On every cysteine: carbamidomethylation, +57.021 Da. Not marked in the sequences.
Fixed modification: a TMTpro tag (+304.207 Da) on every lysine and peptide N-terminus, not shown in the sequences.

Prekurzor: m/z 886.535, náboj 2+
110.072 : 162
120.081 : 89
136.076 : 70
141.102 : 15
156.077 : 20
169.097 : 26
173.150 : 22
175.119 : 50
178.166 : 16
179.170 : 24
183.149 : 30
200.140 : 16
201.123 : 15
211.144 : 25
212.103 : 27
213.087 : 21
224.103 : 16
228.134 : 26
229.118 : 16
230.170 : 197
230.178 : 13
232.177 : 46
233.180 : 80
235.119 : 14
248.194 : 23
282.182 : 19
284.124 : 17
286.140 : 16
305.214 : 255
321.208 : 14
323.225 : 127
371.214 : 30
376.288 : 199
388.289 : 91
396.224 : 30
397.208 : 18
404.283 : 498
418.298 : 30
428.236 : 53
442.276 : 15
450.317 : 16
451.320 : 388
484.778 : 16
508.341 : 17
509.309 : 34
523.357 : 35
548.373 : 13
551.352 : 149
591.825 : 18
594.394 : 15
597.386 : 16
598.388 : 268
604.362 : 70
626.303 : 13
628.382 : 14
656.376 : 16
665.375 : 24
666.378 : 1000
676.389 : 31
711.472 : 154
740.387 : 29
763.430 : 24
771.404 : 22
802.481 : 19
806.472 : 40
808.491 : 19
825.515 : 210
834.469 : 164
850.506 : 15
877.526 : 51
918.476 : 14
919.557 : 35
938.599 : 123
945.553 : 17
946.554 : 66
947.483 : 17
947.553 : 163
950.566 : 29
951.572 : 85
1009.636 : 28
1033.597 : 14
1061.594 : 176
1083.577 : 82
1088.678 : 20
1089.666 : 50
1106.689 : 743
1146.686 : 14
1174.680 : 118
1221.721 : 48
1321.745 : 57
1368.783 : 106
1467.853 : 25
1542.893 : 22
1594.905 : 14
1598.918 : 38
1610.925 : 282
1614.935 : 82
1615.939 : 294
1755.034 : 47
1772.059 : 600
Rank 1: VFDPALNLFK
Posterior probability: 0.99
Also possible: n/a
Mods: only the fixed ones
Chemical formula: C73[13C]14H136N14[15N]4O20
Calculated monoisotopic mass: 1771.0529 Da
Share of listed intensity explained: 69%
Protein match: Ubiquitin-protein ligase E3B (UBE3B, A0A9F2R839)
Neutral mass: 1771.055 Da
Order not shown by the fragments: none
Assigned peaks: 120.081 = F immonium | 141.102 = int PA-28 | 169.097 = int PA | 200.140 = int LN-28 | 213.087 = int DP | 228.134 = int LN | 282.182 = int PAL | 284.124 = int DPA | 305.214 = whole tag | 376.288 = a1 | 396.224 = int PALN | 397.208 = int DPAL | 404.283 = b1 | 451.320 = y1 | 509.309 = int PALNL | 523.357 = a2 | 551.352 = b2 | 598.388 = y2 | 656.376 = int PALNLF | 666.378 = b3 | 676.389 = y9-17^2 | 711.472 = y3 | 763.430 = b4 | 806.472 = a5 | 808.491 = y4-17 | 825.515 = y4 | 834.469 = b5 | 877.526 = precursor-18^2 | 919.557 = a6 | 938.599 = y5 | 947.553 = b6 | 1009.636 = y6 | 1033.597 = a7 | 1061.594 = b7 | 1089.666 = y7-17 | 1106.689 = y7 | 1146.686 = a8 | 1174.680 = b8 | 1221.721 = y8 | 1321.745 = b9 | 1368.783 = y9 | 1772.059 = precursor

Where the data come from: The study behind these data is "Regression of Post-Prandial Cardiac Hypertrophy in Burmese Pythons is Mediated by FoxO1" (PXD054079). Species sampled: Python bivittatus. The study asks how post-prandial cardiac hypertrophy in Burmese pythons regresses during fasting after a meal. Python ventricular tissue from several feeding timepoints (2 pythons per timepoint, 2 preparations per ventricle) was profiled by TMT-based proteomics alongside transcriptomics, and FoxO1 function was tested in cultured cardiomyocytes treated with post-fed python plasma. Conditions of this sample: material: heart ventricle tissue; mixed: pooled feeding timepoints (TMT multiplex). Proteolysis: trypsin. What were the spectra measured on? Q Exactive HF-X. These are deconvoluted peaks, so an ion of higher charge, the precursor included, can appear at its 1+ m/z.